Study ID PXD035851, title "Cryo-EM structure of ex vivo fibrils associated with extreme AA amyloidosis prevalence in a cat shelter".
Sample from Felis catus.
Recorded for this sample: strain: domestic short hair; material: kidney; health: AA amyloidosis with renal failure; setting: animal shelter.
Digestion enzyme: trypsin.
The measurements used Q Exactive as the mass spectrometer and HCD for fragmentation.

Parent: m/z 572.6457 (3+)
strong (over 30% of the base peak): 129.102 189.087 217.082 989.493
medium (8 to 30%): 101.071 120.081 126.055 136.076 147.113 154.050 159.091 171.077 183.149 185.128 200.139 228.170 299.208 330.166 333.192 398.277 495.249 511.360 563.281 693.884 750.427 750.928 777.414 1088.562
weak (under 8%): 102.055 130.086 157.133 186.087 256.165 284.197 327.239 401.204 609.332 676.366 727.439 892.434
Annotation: y1 +K at 147.113; y2 +W at 333.192; y4 +TE at 563.281; y5 +I at 676.366; y6 +T at 777.414; y7 +D at 892.434; y8 +P at 989.493; y8^2 at 495.249; y9 +V at 1088.562; y12^2 +AVK at 693.884; y13^2 +L at 750.427; b2 +SE at 217.082; b3 +L at 330.166; b4 +A at 401.204; b7 +VKV at 727.439; y1-18 at 129.102; y1-17 at 130.086; a2 at 189.087; internal LA-28 at 157.133; internal LA at 185.128; internal VK at 228.170; internal LAV at 284.197; internal AVK at 299.208; internal VKV at 327.239; internal AVKV at 398.277; immonium E at 102.055; immonium W at 159.091; y13^2+i at 750.928
Sequences that fit:
#1 SELAVKVPDTITEWK (prob. 0.99)
Chemical formula: C78H126N18O25
Calculated monoisotopic mass: 1714.9142 Da
Share of listed intensity explained: 81%
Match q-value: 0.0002
Protein match: Pregnancy zone protein-like (PZP, A0ABI7YCX2)
Protein positions: 759-773
Species: Felis catus
Observed mass: 1714.915 Da
Residues whose order the peaks leave open: S1-E2, V5-K6, T12-E13